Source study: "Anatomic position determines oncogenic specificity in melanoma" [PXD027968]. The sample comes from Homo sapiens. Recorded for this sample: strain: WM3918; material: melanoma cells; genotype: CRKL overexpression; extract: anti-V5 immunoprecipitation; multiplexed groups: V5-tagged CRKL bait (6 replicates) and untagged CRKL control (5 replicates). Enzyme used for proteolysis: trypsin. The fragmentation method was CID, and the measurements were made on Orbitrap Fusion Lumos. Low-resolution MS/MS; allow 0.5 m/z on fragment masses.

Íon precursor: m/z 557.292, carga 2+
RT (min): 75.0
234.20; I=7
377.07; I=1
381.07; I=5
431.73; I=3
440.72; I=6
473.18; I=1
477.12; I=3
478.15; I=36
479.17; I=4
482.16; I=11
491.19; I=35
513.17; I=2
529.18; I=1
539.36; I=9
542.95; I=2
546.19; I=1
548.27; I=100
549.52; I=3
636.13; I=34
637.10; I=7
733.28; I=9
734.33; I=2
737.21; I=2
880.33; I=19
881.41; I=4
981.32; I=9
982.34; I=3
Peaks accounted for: 381.07: y3 +FTN, 482.16: y4 +T, 636.13: y6 +PG, 737.21: y7 +T, 377.07: b1 +(tmt)-F, 478.15: b2 +T, 733.28: b5 +PGT, 880.33: b6 +F, 981.32: b7 +T, 548.27: prec-H2O++, 479.17: b2 isotope, 637.10: y6 isotope, 734.33: b5 isotope, 881.41: b6 isotope, 982.34: b7 isotope
Candidates: {"(tmt)-FTPGTFTN": 0.99}
Modified residues: a TMT 6/10/11-plex tag on the N-terminus | Theoretical neutral mass: 1112.5705 Da | Share of listed intensity explained: 77% | Backbone bonds with an ion: 6 of 7 | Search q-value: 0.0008 | Observed mass: 1112.569 Da | Cleavage: one end was not made by the enzyme